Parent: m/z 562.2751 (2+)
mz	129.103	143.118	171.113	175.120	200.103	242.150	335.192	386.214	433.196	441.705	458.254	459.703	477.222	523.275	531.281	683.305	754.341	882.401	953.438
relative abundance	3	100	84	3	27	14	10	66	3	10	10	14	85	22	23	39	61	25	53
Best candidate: AVAQAC(+57.02)HPNR
Reliability: 0.99
PTMs: carbamidomethylation on C6
Cleavages seen: 7 of 9
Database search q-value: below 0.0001
Source protein: tRNA 5-methylaminomethyl-2-thiouridine biosynthesis bifunctional protein MnmC (mnmC, Q88M24)
Position in protein: 635-644
Measured neutral mass: 1122.536 Da
Fragment ions:
143.118: a2
477.222: y8^2+
171.113: b2
386.214: y3
754.341: y6
953.438: y8
683.305: y5
200.103: int AQ
882.401: y7
523.275: y4
242.150: b3
441.705: y7^2+
175.120: y1
433.196: y7-NH3^2+

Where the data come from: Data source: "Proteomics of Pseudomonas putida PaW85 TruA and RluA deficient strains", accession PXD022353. The biological material was derived from Pseudomonas putida KT2440. Proteolysis: trypsin. Data were collected on LTQ Orbitrap XL.